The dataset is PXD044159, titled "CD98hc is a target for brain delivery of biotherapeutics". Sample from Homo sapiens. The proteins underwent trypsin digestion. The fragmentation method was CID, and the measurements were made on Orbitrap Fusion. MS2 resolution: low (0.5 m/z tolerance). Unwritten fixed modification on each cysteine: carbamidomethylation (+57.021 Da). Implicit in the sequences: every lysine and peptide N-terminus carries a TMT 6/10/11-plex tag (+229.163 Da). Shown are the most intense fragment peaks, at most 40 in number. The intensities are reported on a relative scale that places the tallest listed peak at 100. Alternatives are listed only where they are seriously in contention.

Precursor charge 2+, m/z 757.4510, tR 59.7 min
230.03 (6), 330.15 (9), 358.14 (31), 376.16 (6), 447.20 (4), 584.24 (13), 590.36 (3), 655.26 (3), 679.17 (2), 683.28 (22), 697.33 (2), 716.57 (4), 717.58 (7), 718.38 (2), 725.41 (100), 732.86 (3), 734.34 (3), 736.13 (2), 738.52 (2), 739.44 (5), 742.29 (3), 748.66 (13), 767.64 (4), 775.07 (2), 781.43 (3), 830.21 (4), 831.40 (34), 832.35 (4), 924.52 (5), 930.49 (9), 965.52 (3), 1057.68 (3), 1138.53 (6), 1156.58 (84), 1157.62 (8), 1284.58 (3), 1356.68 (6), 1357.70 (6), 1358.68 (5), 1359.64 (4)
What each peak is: 376.16 (y1+); 447.20 (y2+); 734.34 (y5+); 831.40 (y6+); 930.49 (y7+); 1156.58 (y9+); 358.14 (b1+); 584.24 (b3+); 683.28 (b4+); 330.15 (a1+); 655.26 (a4+); 748.66 (precursor-H2O++); 832.35 (y6+ M+1); 1157.62 (y9+ M+1)
Hits: {"QPEVPSSLAK": "99%"}
PTMs: only the fixed ones
Calculated monoisotopic mass: 1512.8917 Da
Bond coverage: 6 of 9
Organism: Homo sapiens
Neutral mass: 1512.887 Da
Order not fixed by the main ion series: P2-E3, S6-L8